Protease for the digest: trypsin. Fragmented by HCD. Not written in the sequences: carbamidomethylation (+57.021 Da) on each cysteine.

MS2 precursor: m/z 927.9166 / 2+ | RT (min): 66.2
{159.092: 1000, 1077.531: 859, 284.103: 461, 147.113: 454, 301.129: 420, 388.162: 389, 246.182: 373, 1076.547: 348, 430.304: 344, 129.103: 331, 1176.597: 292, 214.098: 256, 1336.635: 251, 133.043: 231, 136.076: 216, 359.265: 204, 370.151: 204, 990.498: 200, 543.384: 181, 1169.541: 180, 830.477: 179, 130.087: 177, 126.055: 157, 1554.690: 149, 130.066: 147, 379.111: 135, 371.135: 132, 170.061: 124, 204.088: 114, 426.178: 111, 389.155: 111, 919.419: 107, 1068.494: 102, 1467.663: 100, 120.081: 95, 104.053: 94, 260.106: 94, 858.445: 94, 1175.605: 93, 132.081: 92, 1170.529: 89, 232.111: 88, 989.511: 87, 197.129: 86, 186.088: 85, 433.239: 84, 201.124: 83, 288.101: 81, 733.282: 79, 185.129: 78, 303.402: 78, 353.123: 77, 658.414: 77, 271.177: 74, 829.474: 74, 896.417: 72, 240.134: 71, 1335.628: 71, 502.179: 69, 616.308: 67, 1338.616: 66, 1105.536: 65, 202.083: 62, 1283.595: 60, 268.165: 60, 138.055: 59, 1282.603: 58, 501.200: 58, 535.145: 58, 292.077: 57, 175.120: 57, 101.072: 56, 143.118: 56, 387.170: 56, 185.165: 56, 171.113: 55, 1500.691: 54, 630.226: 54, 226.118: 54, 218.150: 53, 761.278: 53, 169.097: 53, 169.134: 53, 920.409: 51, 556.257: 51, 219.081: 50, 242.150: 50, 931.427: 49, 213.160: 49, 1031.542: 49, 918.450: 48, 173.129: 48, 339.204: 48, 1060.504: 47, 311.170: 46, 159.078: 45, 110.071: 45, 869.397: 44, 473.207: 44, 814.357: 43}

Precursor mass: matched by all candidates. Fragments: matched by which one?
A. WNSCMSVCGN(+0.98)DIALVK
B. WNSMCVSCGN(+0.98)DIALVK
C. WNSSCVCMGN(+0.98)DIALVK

The answer is B, WNSMCVSCGN(+0.98)DIALVK.

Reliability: 95%
Fragment annotation: immonium W = 159.092, y10 = 1077.531, b2-NH3 = 284.103, y1 = 147.113, b2 = 301.129, b3 = 388.162, y2 = 246.182, y4 = 430.304, y1-H2O = 129.103, y11 = 1176.597, y12 = 1336.635, immonium C(cam) = 133.043, y3 = 359.265, b3-H2O = 370.151, y9 = 990.498, y5 = 543.384, y8 = 830.477, y1-NH3 = 130.087, y14 = 1554.690, SMC internal = 379.111, b3-NH3 = 371.135, y13 = 1467.663, immonium M = 104.053, CV internal = 260.106, CV-CO internal = 232.111, IA internal = 185.129, y6 = 658.414, b4-NH3 = 502.179, NS internal = 202.083, b4-H2O = 501.200, MC internal = 292.077, LV-CO internal = 185.165, b6-NH3 = 761.278, SM internal = 219.081, LV internal = 213.160, y10-NH3 = 1060.504